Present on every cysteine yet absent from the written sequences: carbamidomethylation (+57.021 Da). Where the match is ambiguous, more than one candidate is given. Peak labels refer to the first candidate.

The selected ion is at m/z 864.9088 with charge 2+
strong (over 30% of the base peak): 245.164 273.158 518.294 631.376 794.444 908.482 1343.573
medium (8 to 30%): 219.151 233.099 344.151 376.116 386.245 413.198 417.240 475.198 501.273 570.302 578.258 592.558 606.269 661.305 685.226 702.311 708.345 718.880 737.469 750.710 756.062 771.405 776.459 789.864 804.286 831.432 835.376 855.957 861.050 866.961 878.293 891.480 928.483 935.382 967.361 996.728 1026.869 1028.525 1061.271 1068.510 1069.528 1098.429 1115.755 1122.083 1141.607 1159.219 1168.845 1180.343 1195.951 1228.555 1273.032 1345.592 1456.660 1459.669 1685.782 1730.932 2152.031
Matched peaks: a2 (245.164), b2 (273.158), b3 (386.245), y3 (417.240), b4 (501.273), y4 (518.294), y9-NH3++ (606.269), y5 (631.376), b5 (661.305), y6 (794.444), y7 (908.482), b7 (935.382), y8 (1068.510), b8 (1098.429), y9 (1228.555), y10 (1343.573), y11 (1456.660)
Peptide: (+26.02)-VFLDCCNYITELR
Probability correct: 90%
Bonds covered: 9 of 12

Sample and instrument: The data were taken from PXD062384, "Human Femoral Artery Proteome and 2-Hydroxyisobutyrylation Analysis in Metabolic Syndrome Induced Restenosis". Biological source: Homo sapiens. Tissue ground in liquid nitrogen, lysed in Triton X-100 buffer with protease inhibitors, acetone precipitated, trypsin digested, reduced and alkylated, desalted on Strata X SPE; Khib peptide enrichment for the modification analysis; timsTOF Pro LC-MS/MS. Peptides were generated by digestion with trypsin. The spectra were recorded on timsTOF Pro. The peak lists were processed by MaxQuant, which moves fragments of known charge to their 1+ m/z.